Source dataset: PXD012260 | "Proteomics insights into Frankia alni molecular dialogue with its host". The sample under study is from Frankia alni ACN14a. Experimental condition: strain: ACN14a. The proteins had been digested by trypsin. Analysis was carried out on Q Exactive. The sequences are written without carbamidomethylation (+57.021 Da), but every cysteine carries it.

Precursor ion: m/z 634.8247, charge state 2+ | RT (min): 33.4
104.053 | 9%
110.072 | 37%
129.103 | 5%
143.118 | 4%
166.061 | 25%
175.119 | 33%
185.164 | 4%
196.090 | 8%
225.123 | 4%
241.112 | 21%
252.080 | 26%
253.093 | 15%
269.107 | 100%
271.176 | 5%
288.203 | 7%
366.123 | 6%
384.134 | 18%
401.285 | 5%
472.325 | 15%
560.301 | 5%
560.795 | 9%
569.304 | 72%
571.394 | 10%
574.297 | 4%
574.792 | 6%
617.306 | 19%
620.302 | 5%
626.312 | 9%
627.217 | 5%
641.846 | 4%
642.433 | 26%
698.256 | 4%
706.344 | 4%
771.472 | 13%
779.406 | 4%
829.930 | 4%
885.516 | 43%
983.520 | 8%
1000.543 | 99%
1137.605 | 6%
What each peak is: immonium M at 104.053 | immonium H at 110.072 | y1 at 175.119 | a2 at 241.112 | int(HD) at 253.093 | b2 at 269.107 | y2-NH3 at 271.176 | y2 at 288.203 | b3-H2O at 366.123 | b3 at 384.134 | y3 at 401.285 | y4 at 472.325 | y10-H2O²⁺ at 560.301 | y10-NH3²⁺ at 560.795 | y10²⁺ at 569.304 | y5 at 571.394 | precursor-NH3²⁺ at 626.312 | b5 at 627.217 | y6 at 642.433 | b6 at 698.256 | y7 at 771.472 | y8 at 885.516 | y9-NH3 at 983.520 | y9 at 1000.543 | y10 at 1137.605
Likeliest peptide: MHDNEAVALLR (0.99)
Calculated monoisotopic mass: 1267.6343 Da
Precursor mass error: +0.4 ppm
Intensity explained: 82%
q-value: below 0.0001
Protein: Uncharacterized protein (FRAAL5839, Q0RDJ8)
Location: 35-45
Residues whose order the peaks leave open: none